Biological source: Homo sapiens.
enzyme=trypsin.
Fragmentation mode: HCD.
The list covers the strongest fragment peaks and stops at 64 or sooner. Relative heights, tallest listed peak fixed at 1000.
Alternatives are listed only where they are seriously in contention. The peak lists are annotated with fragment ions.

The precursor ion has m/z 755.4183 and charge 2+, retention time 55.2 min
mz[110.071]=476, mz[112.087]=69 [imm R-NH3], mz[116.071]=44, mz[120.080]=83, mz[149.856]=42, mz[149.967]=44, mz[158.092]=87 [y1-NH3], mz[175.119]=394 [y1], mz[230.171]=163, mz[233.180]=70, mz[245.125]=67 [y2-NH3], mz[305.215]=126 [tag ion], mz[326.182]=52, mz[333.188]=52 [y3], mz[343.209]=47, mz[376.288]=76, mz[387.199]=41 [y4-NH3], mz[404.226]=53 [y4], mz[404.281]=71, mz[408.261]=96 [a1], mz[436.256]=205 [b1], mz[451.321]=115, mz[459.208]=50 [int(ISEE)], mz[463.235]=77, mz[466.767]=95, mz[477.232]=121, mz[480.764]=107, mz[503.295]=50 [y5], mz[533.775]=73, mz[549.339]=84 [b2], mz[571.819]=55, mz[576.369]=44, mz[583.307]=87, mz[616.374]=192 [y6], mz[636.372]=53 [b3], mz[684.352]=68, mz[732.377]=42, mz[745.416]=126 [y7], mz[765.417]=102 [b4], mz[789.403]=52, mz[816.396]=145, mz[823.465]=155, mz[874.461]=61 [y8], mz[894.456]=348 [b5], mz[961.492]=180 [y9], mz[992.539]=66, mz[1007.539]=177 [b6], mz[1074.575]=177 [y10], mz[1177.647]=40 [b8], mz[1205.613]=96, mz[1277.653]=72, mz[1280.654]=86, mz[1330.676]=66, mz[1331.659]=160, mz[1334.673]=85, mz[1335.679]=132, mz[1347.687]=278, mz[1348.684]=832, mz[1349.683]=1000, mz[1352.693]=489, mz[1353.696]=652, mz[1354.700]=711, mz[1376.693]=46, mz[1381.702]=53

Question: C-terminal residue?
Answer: The residue is arginine (R).

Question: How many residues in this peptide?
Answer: 11 amino acid residues.

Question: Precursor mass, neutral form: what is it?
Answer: Taking the proton mass 1.00728 off the m/z and then multiplying by 2 gives 1508.822 Da.

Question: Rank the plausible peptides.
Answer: (tmtpro)-MISEELVAASR
Probability: 0.99
Also possible: -

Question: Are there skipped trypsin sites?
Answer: None.